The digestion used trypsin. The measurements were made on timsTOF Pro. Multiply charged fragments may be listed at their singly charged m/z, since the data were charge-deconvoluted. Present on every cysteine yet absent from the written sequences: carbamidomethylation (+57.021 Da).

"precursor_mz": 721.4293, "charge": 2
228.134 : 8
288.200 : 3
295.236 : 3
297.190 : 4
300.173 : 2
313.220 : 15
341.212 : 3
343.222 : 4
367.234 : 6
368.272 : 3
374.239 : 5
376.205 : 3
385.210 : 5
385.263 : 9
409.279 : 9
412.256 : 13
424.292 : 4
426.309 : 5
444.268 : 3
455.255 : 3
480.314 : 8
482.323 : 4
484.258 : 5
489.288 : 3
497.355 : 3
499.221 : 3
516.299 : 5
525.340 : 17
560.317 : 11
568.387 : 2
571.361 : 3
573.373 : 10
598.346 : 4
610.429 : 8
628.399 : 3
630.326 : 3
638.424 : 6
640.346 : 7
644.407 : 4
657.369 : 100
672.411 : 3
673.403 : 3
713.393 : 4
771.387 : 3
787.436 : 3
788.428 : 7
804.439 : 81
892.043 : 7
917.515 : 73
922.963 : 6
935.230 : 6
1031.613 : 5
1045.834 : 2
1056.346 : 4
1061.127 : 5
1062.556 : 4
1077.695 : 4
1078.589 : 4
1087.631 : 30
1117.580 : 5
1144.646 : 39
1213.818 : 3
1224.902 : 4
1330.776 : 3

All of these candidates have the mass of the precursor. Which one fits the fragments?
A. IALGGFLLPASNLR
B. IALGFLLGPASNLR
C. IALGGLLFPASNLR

Answer: C (IALGGLLFPASNLR).

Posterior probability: 0.99
Fragment matches: y6 (657.369) | y7 (804.439) | y8 (917.515) | y11 (1144.646) | y10 (1087.631) | b6 (525.340) | b5 (412.256) | y5 (560.317) | a7 (610.429) | internal-NL (228.134) | y6-NH3 (640.346) | b7 (638.424) | y2 (288.200)